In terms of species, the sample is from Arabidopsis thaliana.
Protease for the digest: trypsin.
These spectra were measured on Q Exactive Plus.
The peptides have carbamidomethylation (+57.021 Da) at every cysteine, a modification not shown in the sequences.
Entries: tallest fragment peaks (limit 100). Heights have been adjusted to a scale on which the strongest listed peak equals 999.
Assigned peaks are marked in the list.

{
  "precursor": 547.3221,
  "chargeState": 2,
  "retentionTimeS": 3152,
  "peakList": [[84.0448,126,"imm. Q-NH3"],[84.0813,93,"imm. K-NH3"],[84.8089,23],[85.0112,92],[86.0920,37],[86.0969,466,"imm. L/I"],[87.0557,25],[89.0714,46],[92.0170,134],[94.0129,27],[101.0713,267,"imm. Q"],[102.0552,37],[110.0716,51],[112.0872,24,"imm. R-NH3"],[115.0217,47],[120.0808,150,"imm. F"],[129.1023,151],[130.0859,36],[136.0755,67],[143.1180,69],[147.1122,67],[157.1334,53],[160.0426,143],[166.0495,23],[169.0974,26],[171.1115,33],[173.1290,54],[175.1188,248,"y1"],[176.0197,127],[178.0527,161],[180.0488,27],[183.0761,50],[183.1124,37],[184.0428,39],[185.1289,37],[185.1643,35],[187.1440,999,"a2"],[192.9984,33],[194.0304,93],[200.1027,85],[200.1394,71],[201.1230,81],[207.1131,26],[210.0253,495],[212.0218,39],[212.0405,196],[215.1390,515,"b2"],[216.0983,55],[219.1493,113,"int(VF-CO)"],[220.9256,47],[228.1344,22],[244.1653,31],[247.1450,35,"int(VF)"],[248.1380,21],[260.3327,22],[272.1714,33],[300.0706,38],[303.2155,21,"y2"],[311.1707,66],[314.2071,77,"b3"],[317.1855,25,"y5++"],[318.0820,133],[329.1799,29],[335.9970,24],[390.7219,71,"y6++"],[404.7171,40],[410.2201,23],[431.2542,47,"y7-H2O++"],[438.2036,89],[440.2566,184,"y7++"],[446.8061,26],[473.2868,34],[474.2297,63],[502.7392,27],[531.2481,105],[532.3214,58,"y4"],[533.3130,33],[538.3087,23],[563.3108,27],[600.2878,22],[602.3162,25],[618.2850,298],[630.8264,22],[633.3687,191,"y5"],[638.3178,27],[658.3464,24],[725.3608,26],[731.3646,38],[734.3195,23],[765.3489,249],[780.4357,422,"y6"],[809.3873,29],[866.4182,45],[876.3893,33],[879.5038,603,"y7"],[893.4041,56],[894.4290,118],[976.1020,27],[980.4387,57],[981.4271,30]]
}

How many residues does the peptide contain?
Number of residues: 9.

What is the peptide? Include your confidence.
TIVFTQTKR (99%)

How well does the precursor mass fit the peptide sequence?
That is an error of +0.5 ppm, since the calculated m/z is 547.3218.

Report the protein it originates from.
DEAD-box ATP-dependent RNA helicase 3, chloroplastic (RH3, Q8L7S8), residues 354 to 362 (other genes whose proteins hold it: 3).

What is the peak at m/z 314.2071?
m/z 314.2071 is due to b3, that is, the first 3 residues (TIV), charge 1+.

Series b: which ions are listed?
b2 and b3.